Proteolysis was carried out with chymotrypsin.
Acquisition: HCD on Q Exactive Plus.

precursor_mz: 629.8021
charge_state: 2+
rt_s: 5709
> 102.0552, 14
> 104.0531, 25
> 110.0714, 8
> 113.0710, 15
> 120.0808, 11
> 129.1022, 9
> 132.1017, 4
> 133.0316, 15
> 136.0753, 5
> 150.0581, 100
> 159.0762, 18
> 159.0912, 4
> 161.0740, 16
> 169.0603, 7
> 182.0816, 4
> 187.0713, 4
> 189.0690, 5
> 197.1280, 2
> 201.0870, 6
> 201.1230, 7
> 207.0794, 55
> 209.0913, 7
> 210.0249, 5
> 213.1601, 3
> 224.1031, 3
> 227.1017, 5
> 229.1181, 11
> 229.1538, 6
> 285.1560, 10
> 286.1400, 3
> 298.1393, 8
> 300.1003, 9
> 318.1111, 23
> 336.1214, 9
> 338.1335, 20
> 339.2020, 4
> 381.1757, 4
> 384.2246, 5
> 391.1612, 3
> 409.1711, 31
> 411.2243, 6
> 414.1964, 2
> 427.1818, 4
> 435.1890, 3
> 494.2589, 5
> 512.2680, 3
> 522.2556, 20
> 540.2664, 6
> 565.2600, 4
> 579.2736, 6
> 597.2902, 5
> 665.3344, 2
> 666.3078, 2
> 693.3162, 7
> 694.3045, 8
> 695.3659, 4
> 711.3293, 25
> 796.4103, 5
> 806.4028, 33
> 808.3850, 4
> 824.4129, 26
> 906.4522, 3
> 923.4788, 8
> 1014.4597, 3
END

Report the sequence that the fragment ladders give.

Precursor neutral mass is 1257.590 Da (m/z 629.8021, charge state 2+).

y ions read from the C-terminal end; the starting point is water plus a proton (19.018):
y1 150.0581: +131.0403 = M
y2 207.0794: +57.0213 = G
y3 336.1214: +129.0420 = E
y4 435.1890: +99.0676 = V
From the last y ion up to MH+: 823.41 = a gap, not read here

Take a proton (1.007) as the start and read the b series from the N-terminus:
b2 227.1017: +226.0944 = a gap consistent with E + P
b4 427.1818: +200.0801 = a gap consistent with A + E
b5 540.2664: +113.0846 = L/I
b6 597.2902: +57.0238 = G
b7 711.3293: +114.0391 = N
b8 824.4129: +113.0836 = L/I
b9 923.4788: +99.0659 = V
From the last b ion up to MH+ less water: 317.11 = a gap consistent with M + W

Combined: [226.0944][200.0801]LGNLVEGM. These steps give only the mass of each gap. L is written for L/I.

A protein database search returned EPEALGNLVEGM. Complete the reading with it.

226.0944 Da is EP, whose residues add up to 226.095.
200.0801 Da is EA, whose residues add up to 200.080.
Total: 1257.591 Da calculated, 1257.590 Da from the precursor.

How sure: 0.99
Fragment assignments:
150.0581 → y1
207.0794 → y2
806.4028 → b8-H2O
409.1711 → b4-H2O
824.4129 → b8
104.0531 → immonium M
711.3293 → b7
318.1111 → y3-H2O
522.2556 → b5-H2O
338.1335 → b3-H2O
159.0762 → internal EG-CO
102.0552 → a1
229.1181 → internal VE
285.1560 → internal LGN
336.1214 → y3
923.4788 → b9
298.1393 → internal PEA
694.3045 → b7-NH3
209.0913 → b2-H2O
693.3162 → b7-H2O
169.0603 → internal EG-H2O
201.1230 → internal VE-CO
540.2664 → b5
411.2243 → internal PEAL
201.0870 → internal EA
579.2736 → b6-H2O
189.0690 → y2-H2O
227.1017 → b2
597.2902 → b6
384.2246 → internal GNLV
187.0713 → internal EG
427.1818 → b4
906.4522 → b9-NH3
213.1601 → internal LV
286.1400 → internal VEG
435.1890 → y4
512.2680 → a5